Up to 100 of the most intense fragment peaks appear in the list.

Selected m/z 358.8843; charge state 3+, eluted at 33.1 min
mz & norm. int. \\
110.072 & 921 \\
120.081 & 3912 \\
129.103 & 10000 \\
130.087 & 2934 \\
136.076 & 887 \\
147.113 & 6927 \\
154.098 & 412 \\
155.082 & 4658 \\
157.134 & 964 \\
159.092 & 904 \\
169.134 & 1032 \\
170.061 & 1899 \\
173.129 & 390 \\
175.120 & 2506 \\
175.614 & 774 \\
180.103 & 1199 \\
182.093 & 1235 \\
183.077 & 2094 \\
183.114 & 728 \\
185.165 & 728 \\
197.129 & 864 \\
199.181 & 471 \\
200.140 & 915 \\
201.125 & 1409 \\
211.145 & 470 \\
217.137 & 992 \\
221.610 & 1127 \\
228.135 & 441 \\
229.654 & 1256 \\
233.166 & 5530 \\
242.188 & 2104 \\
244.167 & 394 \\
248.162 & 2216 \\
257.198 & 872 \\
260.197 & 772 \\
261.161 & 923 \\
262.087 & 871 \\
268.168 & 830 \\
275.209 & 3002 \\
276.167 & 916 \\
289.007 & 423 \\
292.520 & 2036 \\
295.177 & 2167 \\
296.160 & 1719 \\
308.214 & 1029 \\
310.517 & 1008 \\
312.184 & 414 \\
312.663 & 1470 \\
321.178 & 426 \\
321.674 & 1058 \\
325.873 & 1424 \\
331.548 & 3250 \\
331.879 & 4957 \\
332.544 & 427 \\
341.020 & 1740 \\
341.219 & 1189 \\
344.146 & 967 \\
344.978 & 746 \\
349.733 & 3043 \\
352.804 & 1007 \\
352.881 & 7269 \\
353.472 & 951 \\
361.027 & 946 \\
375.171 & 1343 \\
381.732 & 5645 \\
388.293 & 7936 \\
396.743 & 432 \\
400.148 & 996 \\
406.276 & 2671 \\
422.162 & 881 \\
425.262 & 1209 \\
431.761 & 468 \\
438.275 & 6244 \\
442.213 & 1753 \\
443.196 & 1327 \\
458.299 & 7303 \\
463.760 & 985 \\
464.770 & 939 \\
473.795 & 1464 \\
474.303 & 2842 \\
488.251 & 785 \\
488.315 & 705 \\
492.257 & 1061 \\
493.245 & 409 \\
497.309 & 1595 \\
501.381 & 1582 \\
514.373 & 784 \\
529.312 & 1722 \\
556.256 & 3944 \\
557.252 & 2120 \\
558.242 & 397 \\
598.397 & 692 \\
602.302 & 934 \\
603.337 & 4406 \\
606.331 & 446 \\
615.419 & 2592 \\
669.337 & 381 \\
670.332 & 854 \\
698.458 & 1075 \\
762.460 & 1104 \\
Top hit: QALM(ox)NILKK
Reliability: almost certain
PTMs: oxidation on M4
Molecular formula: C47H87N13O13S
Calculated mass: 1073.6267 Da
Mass error: +4.1 ppm
Explained intensity: 48%
Protein: Ribitol-5-phosphate xylosyltransferase 1 (RXYLT1, Q9Y2B1)
Organism: Homo sapiens
Neutral mass: 1073.631 Da
Order not shown by the fragments: none
Ions assigned:
147.113	y1
275.209	y2
388.293	y3
501.381	y4
615.419	y5
308.214	y5++
762.460	y6
381.732	y6++
438.275	y7++
292.520	y7+++
473.795	y8++
464.770	b8++
129.103	y1-H2O
130.087	y1-NH3
257.198	y2-H2O
598.397	y5-NH3
698.458	y6-CH4SO
349.733	y6-CH4SO++
406.276	y7-CH4SO++
182.093	b2-H2O
183.077	b2-NH3
295.177	b3-H2O
296.160	b3-NH3
442.213	b4-H2O
443.196	b4-NH3
556.256	b5-H2O
669.337	b6-H2O
670.332	b6-NH3
352.881	p-H2O+++
341.219	internal NIL
375.171	internal LM(ox)N

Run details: The sample was prepared from Homo sapiens. Protein digestion was performed with trypsin. Peptides were fragmented with HCD.